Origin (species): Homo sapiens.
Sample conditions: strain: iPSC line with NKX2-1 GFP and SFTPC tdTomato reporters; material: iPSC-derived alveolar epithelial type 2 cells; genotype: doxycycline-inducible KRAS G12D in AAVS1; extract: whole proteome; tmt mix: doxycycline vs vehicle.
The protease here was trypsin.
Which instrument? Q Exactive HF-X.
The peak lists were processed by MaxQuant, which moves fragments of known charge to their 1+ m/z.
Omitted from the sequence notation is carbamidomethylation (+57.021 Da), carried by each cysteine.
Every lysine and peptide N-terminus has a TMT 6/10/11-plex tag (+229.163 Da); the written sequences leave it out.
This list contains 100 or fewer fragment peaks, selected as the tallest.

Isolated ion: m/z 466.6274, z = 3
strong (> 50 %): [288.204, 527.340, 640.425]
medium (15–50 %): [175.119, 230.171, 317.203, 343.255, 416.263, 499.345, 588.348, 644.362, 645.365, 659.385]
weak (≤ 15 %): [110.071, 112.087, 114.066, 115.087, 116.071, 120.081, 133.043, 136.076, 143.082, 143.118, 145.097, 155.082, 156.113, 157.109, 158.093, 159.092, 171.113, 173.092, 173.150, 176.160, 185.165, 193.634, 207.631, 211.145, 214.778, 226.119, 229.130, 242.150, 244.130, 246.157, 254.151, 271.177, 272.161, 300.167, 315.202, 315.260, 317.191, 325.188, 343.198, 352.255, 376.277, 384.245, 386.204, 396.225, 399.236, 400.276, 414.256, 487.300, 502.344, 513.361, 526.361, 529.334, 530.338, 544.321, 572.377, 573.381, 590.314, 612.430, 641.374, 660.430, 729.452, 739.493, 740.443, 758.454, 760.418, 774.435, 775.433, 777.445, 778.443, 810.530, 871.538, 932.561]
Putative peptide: SPILVATAVAAR
Conf.: 99%
Chemical formula: C60[13C]4H113N16[15N]O17
Error: -0.1 ppm
Share of listed intensity explained: 57%
Bonds covered: 11 of 11
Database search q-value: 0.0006
Order taken from the database: none
Explained peaks: 112.087: R-NH3 immonium, 115.087: int AA-CO, 143.082: int AA, 143.118: int VA-CO, 145.097: int AT-CO, 155.082: int AT-H2O, 157.109: y1-H2O, 158.093: y1-NH3, 171.113: int VA, 173.092: int AT, 175.119: y1, 211.145: int PI, 226.119: int ATA-H2O, 229.130: y2-NH3, 230.171: intact tag, 242.150: int AVA, 244.130: int ATA, 246.157: y2, 254.151: int VAT-H2O, 272.161: int VAT, 300.167: y3-NH3, 317.191: y3, 317.203: b1, 343.198: int VATA, 399.236: y4-NH3, 414.256: b2, 416.263: y4, 487.300: y5, 499.345: a3, 527.340: b3, 588.348: y6, 612.430: a4, 640.425: b4, 641.374: y7-H2O, 659.385: y7, 739.493: b5, 740.443: y8-H2O, 758.454: y8, 810.530: b6, 871.538: y9